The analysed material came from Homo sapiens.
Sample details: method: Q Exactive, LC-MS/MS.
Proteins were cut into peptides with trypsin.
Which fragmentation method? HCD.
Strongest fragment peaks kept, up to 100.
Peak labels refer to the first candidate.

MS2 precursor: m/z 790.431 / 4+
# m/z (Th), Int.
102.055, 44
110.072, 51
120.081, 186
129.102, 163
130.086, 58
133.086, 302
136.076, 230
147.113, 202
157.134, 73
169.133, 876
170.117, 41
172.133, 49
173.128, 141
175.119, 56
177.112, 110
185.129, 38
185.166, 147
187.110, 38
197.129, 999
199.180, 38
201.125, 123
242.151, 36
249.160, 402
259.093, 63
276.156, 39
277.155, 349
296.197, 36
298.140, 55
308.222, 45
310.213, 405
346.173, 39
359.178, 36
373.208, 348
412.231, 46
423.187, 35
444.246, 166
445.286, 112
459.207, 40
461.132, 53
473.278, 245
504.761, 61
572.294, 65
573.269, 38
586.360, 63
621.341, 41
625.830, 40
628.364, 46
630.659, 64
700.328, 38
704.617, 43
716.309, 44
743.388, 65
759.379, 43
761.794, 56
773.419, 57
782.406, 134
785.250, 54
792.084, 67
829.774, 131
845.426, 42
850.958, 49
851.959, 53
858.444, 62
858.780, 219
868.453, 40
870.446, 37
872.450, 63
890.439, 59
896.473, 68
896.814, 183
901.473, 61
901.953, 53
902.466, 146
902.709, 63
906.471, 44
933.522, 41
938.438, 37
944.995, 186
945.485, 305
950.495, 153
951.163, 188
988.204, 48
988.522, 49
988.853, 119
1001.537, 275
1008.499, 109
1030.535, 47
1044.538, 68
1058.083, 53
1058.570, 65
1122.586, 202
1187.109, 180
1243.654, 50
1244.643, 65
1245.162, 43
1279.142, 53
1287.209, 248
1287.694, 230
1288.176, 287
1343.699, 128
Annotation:
mz,ion
197.129,b2
169.133,a2
310.213,b3
249.160,int IY-CO
277.155,int IY
373.208,y3
1001.537,y18²⁺
473.278,b4
136.076,imm(Y)
1122.586,y20²⁺
147.113,y1
944.995,y17²⁺
1187.109,y21²⁺
444.246,y4
129.102,y1-H2O
950.495,y25³⁺
173.128,int IS-CO
1343.699,y24²⁺
201.125,int IS
1008.499,y9
157.134,int AI-CO
743.388,y7
259.093,int EE
586.360,b5
858.444,y23³⁺
504.761,y9²⁺
901.473,y16²⁺
130.086,y1-NH3
773.419,y14-H2O²⁺
298.140,int APE
1058.083,y19²⁺
110.072,imm(H)
1243.654,y22²⁺
850.958,y15²⁺
988.204,y26³⁺
628.364,y6
102.055,imm(E)
625.830,y11²⁺
459.207,int SIEE
276.156,y2
187.110,y3²⁺
185.129,int AI
Best match: PVIYISIEEIISTHSLLLEHQDAIAPEK
Conf.: secure, 99%
Could also be: none
Modified residues: none
Calculated mass: 3157.6911 Da
Explained intensity: 58%
Bond coverage: 20 of 27
Protein: Ras GTPase-activating-like protein IQGAP2 (IQGAP2, Q13576)
Species: Homo sapiens
Order not fixed by the main ion series: P1-V2, H14-L17, L18-E19, H20-Q21, A23-I24